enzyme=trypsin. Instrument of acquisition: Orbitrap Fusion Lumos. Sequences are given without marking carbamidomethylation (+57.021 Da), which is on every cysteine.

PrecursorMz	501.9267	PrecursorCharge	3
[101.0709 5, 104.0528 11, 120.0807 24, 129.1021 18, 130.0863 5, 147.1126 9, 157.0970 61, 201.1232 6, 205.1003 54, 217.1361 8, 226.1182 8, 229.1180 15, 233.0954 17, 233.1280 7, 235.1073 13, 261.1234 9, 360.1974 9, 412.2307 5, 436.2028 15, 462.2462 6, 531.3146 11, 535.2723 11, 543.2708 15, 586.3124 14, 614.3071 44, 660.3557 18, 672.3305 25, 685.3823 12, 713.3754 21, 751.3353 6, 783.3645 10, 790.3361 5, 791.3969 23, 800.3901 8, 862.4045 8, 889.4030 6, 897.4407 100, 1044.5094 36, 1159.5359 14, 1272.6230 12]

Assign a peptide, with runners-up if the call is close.
RPASMAVMEGDLVK (almost certain)

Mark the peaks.
147.1126 is y1, 531.3146 is y5, 660.3557 is y6, 791.3969 is y7, 412.2307 is b4, 543.2708 is b5, 614.3071 is b6, 713.3754 is b7, 129.1021 is y1-H2O, 130.0863 is y1-NH3, 586.3124 is a6, 685.3823 is a7, 104.0528 is Imm-M